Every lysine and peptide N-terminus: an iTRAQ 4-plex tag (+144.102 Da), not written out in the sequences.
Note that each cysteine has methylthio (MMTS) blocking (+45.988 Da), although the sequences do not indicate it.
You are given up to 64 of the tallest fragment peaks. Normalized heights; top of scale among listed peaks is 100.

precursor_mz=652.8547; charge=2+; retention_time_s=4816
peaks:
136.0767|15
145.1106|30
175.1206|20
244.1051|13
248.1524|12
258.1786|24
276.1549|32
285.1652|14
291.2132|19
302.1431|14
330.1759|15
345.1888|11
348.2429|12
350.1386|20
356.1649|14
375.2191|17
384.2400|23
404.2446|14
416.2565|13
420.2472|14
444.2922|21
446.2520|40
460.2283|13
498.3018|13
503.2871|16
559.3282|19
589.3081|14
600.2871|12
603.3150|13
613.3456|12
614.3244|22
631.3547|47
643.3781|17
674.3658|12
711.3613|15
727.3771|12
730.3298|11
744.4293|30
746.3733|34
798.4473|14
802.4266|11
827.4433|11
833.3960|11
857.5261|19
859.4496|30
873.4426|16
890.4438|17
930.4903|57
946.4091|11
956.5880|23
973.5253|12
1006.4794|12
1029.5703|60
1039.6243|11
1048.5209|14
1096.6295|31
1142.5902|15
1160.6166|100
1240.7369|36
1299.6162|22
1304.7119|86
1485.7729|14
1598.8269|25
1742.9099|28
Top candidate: MVAIDQAISGR - 0.99
Calculated mass: 1303.7040 Da
Precursor mass error: -7.0 ppm
Explained intensity: 39%
Bonds covered: 7 of 10
Observed mass: 1303.695 Da
Peaks accounted for: 175.1206 = y1+; 503.2871 = y5+; 631.3547 = y6+; 746.3733 = y7+; 859.4496 = y8+; 930.4903 = y9+; 1029.5703 = y10+; 276.1549 = b1+; 375.2191 = b2+; 446.2520 = b3+; 674.3658 = b5+; 802.4266 = b6+; 302.1431 = y3-NH3+; 613.3456 = y6-H2O+; 614.3244 = y6-NH3+; 248.1524 = a1+; 1304.7119 = parent+; 145.1106 = cleaved tag

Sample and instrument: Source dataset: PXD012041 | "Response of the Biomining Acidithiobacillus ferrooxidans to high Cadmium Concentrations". Species: Acidithiobacillus ferrooxidans ATCC 53993. Digest: trypsin. Measurements were performed with TripleTOF 5600 as the instrument.